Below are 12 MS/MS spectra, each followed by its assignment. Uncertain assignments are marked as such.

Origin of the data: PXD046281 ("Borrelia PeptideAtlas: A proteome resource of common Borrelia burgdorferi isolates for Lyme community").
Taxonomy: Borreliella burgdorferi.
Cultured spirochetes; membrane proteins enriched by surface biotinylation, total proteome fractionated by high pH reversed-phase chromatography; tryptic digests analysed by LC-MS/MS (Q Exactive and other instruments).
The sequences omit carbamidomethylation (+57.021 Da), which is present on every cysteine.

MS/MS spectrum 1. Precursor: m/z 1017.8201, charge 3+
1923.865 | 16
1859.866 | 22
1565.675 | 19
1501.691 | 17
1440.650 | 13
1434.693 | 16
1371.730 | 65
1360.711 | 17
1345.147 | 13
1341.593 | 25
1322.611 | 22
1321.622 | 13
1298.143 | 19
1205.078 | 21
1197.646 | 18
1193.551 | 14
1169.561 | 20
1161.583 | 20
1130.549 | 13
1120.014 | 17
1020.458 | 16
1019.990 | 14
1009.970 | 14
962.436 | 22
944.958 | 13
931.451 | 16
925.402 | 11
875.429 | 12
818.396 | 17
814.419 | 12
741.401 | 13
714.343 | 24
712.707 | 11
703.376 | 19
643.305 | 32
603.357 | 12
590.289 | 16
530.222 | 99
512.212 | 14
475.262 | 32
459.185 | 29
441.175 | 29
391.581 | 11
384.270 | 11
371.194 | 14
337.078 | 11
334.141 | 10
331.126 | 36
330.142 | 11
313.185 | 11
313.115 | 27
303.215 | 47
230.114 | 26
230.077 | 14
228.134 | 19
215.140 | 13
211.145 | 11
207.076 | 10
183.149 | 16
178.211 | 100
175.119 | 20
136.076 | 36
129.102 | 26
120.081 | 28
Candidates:
#1 (ac)-GETQ(deam)ALAVTTLGTSIDEQIM(ox)DDIDGDKR [90%]
Modifications: acetylation on the N-terminus, deamidation on Q4 and oxidation on M20
Explained intensity: 32%
Cleavages seen: 13 of 27
Marked peaks: 175.119 -> y1; 303.215 -> y2; 475.262 -> y4; 590.289 -> y5; 703.376 -> y6; 818.396 -> y7; 1193.551 -> y10; 1321.622 -> y11; 1565.675 -> y13; 1923.865 -> y17; 962.436 -> y17²⁺; 1120.014 -> y20²⁺; 1169.561 -> y21²⁺; 1205.078 -> y22²⁺; 643.305 -> b6; 714.343 -> b7; 1501.691 -> y13-CH4SO; 925.402 -> y16-NH3²⁺; 1859.866 -> y17-CH4SO; 1009.970 -> y18-H2O²⁺; 215.140 -> TL internal; 371.194 -> EQI internal

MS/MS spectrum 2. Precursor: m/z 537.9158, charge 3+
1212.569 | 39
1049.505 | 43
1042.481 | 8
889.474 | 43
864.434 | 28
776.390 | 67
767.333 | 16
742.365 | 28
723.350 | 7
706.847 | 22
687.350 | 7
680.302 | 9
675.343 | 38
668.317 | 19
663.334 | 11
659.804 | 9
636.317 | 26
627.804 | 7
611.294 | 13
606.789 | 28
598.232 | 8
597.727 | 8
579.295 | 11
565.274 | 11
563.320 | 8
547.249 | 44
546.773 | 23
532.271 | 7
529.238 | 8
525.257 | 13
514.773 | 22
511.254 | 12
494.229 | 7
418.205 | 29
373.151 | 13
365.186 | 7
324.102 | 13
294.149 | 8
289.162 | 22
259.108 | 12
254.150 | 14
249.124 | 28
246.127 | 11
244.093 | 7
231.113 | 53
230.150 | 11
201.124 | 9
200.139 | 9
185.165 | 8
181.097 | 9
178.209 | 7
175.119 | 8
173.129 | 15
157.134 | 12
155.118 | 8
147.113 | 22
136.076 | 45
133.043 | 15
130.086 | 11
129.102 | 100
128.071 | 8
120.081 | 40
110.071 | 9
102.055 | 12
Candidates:
#1 EFNEAERLEEAM(ox)K [99%]
Modifications: oxidation on M12
Explained intensity: 33%
Cleavages seen: 8 of 12
Marked peaks: 147.113 -> y1; 294.149 -> y2; 365.186 -> y3; 494.229 -> y4; 511.254 -> y8²⁺; 546.773 -> y9²⁺; 611.294 -> y10²⁺; 668.317 -> y11²⁺; 659.804 -> b11²⁺; 129.102 -> y1-H2O; 130.086 -> y1-NH3; 230.150 -> y2-CH4SO; 514.773 -> y9-CH4SO²⁺; 579.295 -> y10-CH4SO²⁺; 636.317 -> y11-CH4SO²⁺; 259.108 -> b2-H2O; 373.151 -> b3-H2O; 102.055 -> a1; 249.124 -> a2; 120.081 -> imm. F

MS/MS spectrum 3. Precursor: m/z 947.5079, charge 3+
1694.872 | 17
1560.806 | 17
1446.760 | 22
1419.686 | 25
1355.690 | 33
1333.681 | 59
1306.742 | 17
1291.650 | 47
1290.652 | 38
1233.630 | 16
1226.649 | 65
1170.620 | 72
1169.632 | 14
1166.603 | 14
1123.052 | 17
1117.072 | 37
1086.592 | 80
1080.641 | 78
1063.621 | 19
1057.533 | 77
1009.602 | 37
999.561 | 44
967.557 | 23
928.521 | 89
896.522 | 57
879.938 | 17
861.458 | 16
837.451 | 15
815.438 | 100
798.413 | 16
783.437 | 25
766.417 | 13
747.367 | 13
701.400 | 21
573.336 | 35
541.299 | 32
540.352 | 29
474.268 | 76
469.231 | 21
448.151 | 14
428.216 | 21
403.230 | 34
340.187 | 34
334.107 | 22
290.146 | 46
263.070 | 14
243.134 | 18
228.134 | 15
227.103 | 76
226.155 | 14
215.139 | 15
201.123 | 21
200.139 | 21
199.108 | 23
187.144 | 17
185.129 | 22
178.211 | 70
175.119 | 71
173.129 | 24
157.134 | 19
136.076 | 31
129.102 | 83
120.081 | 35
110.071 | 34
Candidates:
#1 AIENIKNIIAPELEGM(ox)SALNQVAIDR via the M+2 peak [99%]
Modifications: oxidation on M16
Explained intensity: 69%
Cleavages seen: 21 of 25
Marked peaks: 175.119 -> y1; 290.146 -> y2; 403.230 -> y3; 474.268 -> y4; 573.336 -> y5; 701.400 -> y6; 815.438 -> y7; 928.521 -> y8; 999.561 -> y9; 1086.592 -> y10; 1233.630 -> y11; 1290.652 -> y12; 1419.686 -> y13; 879.938 -> y16²⁺; 185.129 -> b2; 428.216 -> b4; 541.299 -> b5; 783.437 -> b7; 896.522 -> b8; 1009.602 -> b9; 1080.641 -> b10; 1306.742 -> b12; 798.413 -> y7-NH3; 1169.632 -> y11-CH4SO; 1226.649 -> y12-CH4SO; 1355.690 -> y13-CH4SO; 1694.872 -> y16-CH4SO; 766.417 -> b7-NH3; 1063.621 -> b10-NH3; 157.134 -> a2; 199.108 -> PE-CO internal; 200.139 -> NI-CO internal; 215.139 -> IE-CO internal; 227.103 -> PE internal; 228.134 -> NI internal; 243.134 -> IE internal; 334.107 -> EGM(ox) internal; 340.187 -> PEL internal; 469.231 -> PELE internal; 1170.620 -> y11-CH4SO iso1; 1291.650 -> y12 iso1

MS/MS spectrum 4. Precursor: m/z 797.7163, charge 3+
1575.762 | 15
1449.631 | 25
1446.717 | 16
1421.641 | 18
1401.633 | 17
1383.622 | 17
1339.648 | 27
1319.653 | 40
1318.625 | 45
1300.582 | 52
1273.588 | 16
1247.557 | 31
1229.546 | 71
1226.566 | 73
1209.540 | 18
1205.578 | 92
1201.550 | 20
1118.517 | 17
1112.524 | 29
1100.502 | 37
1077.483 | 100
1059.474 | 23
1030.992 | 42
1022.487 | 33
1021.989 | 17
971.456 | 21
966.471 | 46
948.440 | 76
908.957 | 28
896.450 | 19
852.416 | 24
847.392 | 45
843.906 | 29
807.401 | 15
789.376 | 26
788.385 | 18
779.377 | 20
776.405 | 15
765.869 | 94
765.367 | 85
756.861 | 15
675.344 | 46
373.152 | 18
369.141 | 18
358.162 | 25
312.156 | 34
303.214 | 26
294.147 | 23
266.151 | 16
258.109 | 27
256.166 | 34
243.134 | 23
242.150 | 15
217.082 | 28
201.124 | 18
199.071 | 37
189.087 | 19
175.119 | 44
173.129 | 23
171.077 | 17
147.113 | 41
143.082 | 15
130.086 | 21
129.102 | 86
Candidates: not identified

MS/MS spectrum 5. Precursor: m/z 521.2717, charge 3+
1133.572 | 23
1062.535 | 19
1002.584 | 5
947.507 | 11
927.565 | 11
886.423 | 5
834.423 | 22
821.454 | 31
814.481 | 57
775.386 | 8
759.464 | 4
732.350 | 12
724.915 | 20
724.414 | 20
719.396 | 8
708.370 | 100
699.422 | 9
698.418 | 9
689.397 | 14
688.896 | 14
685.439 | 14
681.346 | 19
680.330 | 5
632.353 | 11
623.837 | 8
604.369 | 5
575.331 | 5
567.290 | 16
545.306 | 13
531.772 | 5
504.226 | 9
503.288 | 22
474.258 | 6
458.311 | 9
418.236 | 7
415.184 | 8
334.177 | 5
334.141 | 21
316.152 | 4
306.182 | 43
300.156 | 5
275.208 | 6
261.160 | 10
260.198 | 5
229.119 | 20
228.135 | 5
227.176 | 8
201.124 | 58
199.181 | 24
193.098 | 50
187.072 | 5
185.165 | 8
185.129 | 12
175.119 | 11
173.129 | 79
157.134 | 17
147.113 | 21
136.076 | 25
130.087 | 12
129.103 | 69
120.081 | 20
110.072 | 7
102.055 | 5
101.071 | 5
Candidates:
#1 TVN(deam)IADIDDKDLTK [99%]
Modifications: deamidation on N3
Explained intensity: 35%
Cleavages seen: 9 of 13
Marked peaks: 147.113 -> y1; 604.369 -> y5; 719.396 -> y6; 834.423 -> y7; 947.507 -> y8; 474.258 -> y8²⁺; 1062.535 -> y9; 531.772 -> y9²⁺; 1133.572 -> y10; 567.290 -> y10²⁺; 623.837 -> y11²⁺; 681.346 -> y12²⁺; 201.124 -> b2; 316.152 -> b3; 129.103 -> y1-H2O; 130.087 -> y1-NH3; 173.129 -> a2; 300.156 -> N(deam)IA internal; 415.184 -> N(deam)IAD internal

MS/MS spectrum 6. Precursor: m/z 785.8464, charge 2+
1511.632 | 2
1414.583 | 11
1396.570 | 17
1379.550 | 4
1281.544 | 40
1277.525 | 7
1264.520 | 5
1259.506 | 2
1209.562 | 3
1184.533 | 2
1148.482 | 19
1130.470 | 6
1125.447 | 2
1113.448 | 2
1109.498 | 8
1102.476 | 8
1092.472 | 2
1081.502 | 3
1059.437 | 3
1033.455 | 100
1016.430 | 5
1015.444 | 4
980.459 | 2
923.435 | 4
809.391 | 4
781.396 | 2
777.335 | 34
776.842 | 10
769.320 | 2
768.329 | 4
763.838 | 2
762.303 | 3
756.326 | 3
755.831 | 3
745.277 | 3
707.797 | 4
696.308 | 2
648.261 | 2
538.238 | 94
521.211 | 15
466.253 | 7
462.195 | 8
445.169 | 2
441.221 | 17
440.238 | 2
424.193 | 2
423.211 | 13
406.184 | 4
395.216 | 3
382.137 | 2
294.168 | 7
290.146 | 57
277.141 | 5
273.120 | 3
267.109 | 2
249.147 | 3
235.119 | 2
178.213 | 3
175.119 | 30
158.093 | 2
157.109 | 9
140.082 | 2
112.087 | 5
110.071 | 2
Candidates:
#1 RHEN(deam)GTINGEGDDR [99%]
Modifications: deamidation on N4
Explained intensity: 88%
Cleavages seen: 11 of 13
Marked peaks: 175.119 -> y1; 290.146 -> y2; 462.195 -> y4; 648.261 -> y6; 762.303 -> y7; 1033.455 -> y10; 1148.482 -> y11; 1277.525 -> y12; 1414.583 -> y13; 707.797 -> y13²⁺; 294.168 -> b2; 423.211 -> b3; 538.238 -> b4; 696.308 -> b6; 809.391 -> b7; 923.435 -> b8; 980.459 -> b9; 1109.498 -> b10; 1281.544 -> b12; 1396.570 -> b13; 157.109 -> y1-H2O; 158.093 -> y1-NH3; 273.120 -> y2-NH3; 445.169 -> y4-NH3; 745.277 -> y7-NH3; 1015.444 -> y10-H2O; 1016.430 -> y10-NH3; 1130.470 -> y11-H2O; 1259.506 -> y12-H2O; 277.141 -> b2-NH3; 406.184 -> b3-NH3; 521.211 -> b4-NH3; 1092.472 -> b10-NH3; 1264.520 -> b12-NH3; 1379.550 -> b13-NH3; 395.216 -> a3; 781.396 -> a7; 1081.502 -> a10; 776.842 -> precursor-H2O²⁺; 777.335 -> precursor-NH3²⁺; 267.109 -> HE internal; 382.137 -> HEN(deam) internal; 110.071 -> imm. H; 112.087 -> imm. R-NH3

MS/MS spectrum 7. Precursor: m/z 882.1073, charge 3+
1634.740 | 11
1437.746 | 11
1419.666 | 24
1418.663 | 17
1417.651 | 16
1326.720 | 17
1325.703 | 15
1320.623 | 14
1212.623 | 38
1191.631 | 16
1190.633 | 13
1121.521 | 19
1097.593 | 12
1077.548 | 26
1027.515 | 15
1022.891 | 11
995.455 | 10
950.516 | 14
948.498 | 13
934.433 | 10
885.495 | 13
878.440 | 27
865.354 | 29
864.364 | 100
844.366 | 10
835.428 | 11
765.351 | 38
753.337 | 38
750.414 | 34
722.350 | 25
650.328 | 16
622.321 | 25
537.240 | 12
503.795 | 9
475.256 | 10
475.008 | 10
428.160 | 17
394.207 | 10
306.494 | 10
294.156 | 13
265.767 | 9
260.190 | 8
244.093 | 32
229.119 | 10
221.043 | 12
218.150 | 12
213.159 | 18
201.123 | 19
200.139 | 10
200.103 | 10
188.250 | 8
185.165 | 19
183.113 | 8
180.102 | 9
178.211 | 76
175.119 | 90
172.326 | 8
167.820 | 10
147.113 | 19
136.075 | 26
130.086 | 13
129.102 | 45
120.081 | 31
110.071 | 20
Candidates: no confident match

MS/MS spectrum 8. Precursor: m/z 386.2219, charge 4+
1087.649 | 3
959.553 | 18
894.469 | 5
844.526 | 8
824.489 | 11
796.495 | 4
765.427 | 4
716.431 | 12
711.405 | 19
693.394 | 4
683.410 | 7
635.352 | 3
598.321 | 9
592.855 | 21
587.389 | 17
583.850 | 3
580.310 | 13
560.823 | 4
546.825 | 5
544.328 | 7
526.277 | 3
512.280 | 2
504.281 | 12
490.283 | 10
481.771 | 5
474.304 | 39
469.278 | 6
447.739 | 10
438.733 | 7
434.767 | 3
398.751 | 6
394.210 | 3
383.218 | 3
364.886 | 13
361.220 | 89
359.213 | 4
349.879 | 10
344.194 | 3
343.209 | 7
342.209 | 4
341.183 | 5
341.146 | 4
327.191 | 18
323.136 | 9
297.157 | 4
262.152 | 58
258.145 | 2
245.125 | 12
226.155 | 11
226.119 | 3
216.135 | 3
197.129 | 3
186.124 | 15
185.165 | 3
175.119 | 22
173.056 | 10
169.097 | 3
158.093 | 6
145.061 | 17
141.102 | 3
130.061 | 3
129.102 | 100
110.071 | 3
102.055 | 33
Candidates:
#1 (ac)-EGKPKDKEILVSR via the M+1 peak [90%]
Modifications: acetylation on the N-terminus
Explained intensity: 56%
Cleavages seen: 10 of 12
Marked peaks: 175.119 -> y1; 262.152 -> y2; 361.220 -> y3; 474.304 -> y4; 587.389 -> y5; 716.431 -> y6; 844.526 -> y7; 959.553 -> y8; 1087.649 -> y9; 544.328 -> y9²⁺; 592.855 -> y10²⁺; 158.093 -> y1-NH3; 245.125 -> y2-NH3; 343.209 -> y3-H2O; 344.194 -> y3-NH3; 583.850 -> y10-H2O²⁺; 186.124 -> GK internal; 226.155 -> KP internal; 258.145 -> KE internal; 341.183 -> PKD internal; 469.278 -> KPKD internal; 598.321 -> PKDKE internal; 711.405 -> PKDKEI internal; 102.055 -> imm. E

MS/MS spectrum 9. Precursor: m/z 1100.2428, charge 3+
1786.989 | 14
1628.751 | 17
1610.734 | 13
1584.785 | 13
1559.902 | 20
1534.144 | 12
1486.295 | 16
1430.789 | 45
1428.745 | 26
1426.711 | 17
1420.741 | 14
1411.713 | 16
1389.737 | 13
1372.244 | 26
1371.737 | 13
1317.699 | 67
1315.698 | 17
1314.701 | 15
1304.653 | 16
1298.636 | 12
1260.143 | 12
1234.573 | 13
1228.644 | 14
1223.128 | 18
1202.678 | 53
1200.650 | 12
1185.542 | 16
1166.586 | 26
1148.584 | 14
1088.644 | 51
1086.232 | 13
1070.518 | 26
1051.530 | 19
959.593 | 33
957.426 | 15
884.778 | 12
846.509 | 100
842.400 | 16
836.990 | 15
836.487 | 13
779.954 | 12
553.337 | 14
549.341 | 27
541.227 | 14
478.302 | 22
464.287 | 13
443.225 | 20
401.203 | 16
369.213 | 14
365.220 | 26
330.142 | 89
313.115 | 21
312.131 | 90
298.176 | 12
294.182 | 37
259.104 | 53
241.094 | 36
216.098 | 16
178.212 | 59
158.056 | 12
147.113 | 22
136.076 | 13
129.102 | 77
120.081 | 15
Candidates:
#1 (ac)-N(deam)TALDLNNNEKEIDLKIDNELPTVALAFK [99%]
Modifications: acetylation on the N-terminus and deamidation on N1
Explained intensity: 46%
Cleavages seen: 17 of 28
Marked peaks: 147.113 -> y1; 294.182 -> y2; 365.220 -> y3; 478.302 -> y4; 549.341 -> y5; 846.509 -> y8; 959.593 -> y9; 1088.644 -> y10; 1202.678 -> y11; 1317.699 -> y12; 1430.789 -> y13; 779.954 -> y14²⁺; 836.487 -> y15²⁺; 1786.989 -> y16; 1200.650 -> y21²⁺; 1314.701 -> y23²⁺; 1428.745 -> y25²⁺; 129.102 -> y1-H2O; 1610.734 -> b14-NH3; 298.176 -> PTV internal; 369.213 -> PTVA internal; 401.203 -> TALD internal; 553.337 -> PTVALA internal; 120.081 -> imm. F; 836.990 -> y15²⁺ iso1

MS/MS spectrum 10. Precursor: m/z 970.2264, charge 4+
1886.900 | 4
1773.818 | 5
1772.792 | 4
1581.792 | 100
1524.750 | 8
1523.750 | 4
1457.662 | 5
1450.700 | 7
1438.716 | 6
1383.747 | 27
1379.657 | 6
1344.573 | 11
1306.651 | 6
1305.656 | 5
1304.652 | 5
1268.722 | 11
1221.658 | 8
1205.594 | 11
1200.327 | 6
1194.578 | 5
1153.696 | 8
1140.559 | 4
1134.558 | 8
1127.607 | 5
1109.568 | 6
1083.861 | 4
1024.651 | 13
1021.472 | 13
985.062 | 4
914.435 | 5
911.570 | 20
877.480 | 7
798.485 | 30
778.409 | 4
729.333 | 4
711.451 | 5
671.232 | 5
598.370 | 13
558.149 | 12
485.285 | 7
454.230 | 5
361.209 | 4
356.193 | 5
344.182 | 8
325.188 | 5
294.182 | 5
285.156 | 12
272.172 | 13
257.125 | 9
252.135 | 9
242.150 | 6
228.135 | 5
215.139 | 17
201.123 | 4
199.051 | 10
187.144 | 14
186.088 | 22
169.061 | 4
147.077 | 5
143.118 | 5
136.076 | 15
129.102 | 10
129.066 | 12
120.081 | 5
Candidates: none found

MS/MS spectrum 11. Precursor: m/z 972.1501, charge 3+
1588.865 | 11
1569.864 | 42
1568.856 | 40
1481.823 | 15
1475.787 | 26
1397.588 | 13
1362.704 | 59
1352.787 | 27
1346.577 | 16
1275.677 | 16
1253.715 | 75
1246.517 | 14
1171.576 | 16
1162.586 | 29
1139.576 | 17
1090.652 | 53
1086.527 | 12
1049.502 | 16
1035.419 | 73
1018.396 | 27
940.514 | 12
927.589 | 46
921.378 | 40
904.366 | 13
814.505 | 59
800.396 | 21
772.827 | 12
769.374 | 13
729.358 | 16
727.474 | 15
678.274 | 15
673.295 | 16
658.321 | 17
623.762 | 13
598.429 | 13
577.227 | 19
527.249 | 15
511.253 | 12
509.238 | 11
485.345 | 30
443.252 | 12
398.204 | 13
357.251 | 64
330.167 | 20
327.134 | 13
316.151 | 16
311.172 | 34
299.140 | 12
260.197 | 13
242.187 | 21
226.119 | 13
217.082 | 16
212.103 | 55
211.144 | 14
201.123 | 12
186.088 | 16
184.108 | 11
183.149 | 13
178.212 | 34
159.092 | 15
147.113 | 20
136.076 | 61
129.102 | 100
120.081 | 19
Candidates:
#1 N(deam)DKW(ox)TGW(ox)NPNVSEVYYLSELKPIK via the M+1 peak [90%]
Modifications: deamidation on N1, oxidation on W4 and oxidation on W7
Explained intensity: 72%
Cleavages seen: 16 of 23
Marked peaks: 147.113 -> y1; 260.197 -> y2; 357.251 -> y3; 485.345 -> y4; 598.429 -> y5; 727.474 -> y6; 814.505 -> y7; 927.589 -> y8; 1090.652 -> y9; 1253.715 -> y10; 1352.787 -> y11; 1481.823 -> y12; 1568.856 -> y13; 921.378 -> b7; 1035.419 -> b8; 1246.517 -> b10; 623.762 -> b10²⁺; 673.295 -> b11²⁺; 129.102 -> y1-H2O; 242.187 -> y2-H2O; 1018.396 -> b8-NH3; 772.827 -> b13-NH3²⁺; 183.149 -> PI-CO internal; 184.108 -> NP-CO internal; 201.123 -> LS internal; 211.144 -> PI internal; 212.103 -> NP internal; 217.082 -> SE internal; 299.140 -> YY-CO internal; 311.172 -> PNV internal; 316.151 -> VSE internal; 327.134 -> YY internal; 330.167 -> LSE internal; 398.204 -> PNVS internal; 443.252 -> LSEL internal; 527.249 -> YYLS internal; 136.076 -> imm. Y; 159.092 -> imm. W; 1569.864 -> y13 iso1

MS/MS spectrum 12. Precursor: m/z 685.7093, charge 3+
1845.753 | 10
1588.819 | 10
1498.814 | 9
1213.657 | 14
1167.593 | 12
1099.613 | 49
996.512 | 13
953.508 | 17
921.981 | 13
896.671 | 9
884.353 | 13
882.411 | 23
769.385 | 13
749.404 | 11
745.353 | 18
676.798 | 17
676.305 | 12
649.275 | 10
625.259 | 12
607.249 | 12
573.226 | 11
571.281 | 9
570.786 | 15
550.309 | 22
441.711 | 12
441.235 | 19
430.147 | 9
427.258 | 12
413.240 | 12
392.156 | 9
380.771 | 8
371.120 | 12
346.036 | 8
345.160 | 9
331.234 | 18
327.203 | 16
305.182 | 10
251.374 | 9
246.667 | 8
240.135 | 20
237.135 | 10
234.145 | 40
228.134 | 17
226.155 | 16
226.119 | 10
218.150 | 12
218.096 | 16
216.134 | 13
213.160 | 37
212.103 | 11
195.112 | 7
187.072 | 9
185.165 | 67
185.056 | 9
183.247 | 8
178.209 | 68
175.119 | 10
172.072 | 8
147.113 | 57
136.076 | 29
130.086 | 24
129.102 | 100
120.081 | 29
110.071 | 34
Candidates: no reliable match